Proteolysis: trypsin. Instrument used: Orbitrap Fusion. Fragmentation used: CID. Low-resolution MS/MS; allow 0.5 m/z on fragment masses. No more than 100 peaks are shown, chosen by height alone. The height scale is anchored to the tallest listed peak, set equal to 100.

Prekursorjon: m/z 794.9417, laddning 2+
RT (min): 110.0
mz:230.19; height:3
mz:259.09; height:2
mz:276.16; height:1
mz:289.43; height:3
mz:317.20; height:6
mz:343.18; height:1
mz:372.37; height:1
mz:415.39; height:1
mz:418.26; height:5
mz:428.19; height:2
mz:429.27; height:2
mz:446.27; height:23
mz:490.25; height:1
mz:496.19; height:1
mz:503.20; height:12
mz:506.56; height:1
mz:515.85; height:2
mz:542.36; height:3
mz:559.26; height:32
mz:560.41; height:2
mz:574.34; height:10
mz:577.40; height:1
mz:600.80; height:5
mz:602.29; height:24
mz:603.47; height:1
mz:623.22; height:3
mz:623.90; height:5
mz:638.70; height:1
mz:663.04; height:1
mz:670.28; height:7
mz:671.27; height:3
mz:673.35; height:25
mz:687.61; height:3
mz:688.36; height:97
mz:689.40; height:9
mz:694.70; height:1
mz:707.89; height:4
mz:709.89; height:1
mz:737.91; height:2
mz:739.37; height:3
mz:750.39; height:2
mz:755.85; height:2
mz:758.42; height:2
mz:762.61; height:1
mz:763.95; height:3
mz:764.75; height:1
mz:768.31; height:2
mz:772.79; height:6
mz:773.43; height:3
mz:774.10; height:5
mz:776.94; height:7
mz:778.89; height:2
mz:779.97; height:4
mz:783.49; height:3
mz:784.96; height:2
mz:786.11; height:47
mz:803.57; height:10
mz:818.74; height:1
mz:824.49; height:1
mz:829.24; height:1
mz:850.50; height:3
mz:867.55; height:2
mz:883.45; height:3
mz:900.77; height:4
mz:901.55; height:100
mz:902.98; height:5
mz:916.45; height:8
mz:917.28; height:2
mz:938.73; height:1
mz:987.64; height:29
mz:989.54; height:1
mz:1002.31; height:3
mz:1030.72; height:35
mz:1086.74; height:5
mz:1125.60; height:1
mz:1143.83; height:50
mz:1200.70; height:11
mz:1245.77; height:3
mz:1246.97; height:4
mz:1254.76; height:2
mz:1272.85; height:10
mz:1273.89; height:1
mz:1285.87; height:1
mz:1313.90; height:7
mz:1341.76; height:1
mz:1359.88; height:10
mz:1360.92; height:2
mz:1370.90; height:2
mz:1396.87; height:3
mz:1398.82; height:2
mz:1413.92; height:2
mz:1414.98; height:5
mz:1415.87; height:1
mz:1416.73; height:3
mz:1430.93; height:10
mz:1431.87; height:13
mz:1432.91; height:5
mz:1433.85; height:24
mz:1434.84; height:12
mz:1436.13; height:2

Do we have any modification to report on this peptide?
Yes, this peptide carries a TMT 6/10/11-plex tag on the N-terminus.

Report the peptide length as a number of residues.
Residues: 13.

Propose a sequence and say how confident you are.
(tmt)-SEGVALDELGLTR (high, 99%)

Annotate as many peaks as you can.
  559.26 y5
  688.36 y6
  803.57 y7
  916.45 y8
  987.64 y9
  1086.74 y10
  1143.83 y11
  1272.85 y12
  317.20 b1
  503.20 b3
  602.29 b4
  673.35 b5
  901.55 b7
  1030.72 b8
  1200.70 b10
  1313.90 b11
  1414.98 b12
  259.09 y2-NH3
  542.36 y5-NH3
  670.28 y6-H2O
  1254.76 y12-H2O
  883.45 b7-H2O
  1396.87 b12-H2O
  289.43 a1
  418.26 a2
  574.34 a4
  446.27 y4 or b2
  786.11 parent-H2O++
  560.41 y5 isotope
  603.47 b4 isotope
  671.27 y6-H2O isotope
  689.40 y6 isotope
  917.28 y8 isotope
  1273.89 y12 isotope
  1415.87 b12 isotope

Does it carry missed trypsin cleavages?
No site was missed.

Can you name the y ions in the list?
y5, y6, y7, y8, y9, y10, y11 and y12.